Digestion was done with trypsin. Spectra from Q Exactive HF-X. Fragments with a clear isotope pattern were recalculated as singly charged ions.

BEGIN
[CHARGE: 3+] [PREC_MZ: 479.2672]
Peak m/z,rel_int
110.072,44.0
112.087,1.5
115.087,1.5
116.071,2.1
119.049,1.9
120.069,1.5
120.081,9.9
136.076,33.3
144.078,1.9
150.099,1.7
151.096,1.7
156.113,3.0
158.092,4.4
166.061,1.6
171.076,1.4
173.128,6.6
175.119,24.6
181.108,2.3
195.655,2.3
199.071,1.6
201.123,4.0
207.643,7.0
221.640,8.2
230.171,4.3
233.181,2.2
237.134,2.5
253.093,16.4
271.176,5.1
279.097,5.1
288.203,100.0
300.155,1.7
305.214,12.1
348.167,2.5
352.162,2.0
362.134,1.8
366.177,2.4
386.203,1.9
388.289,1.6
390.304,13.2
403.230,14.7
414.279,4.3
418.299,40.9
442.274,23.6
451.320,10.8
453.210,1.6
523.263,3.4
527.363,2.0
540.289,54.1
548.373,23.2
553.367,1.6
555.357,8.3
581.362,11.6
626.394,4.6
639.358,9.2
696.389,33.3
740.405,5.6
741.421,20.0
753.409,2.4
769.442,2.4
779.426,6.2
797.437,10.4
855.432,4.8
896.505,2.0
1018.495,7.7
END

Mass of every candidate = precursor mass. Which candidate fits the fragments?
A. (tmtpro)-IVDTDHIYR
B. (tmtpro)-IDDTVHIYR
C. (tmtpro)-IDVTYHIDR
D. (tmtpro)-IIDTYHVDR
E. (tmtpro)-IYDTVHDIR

The peptide is (tmtpro)-IYDTVHDIR (E).

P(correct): 0.99
Fragment annotation: 288.203 y2, 540.289 y4, 110.072 immonium H, 418.299 b1, 696.389 b3, 136.076 immonium Y, 175.119 y1, 253.093 int. HD, 403.230 y3, 390.304 a1, 305.214 cleaved tag, 581.362 b2, 797.437 b4, 639.358 y5, 1018.495 y8, 173.128 int. TV-CO, 779.426 b4-H2O, 740.405 y6, 279.097 int. YD, 271.176 y2-NH3, 855.432 y7, 158.092 y1-NH3, 201.123 int. TV, 523.263 y4-NH3, 237.134 int. VH, 366.177 int. HDI, 769.442 a4, 896.505 b5, 352.162 int. VHD, 386.203 y3-NH3, 553.367 a2, 453.210 int. DTVH, 112.087 immonium R-NH3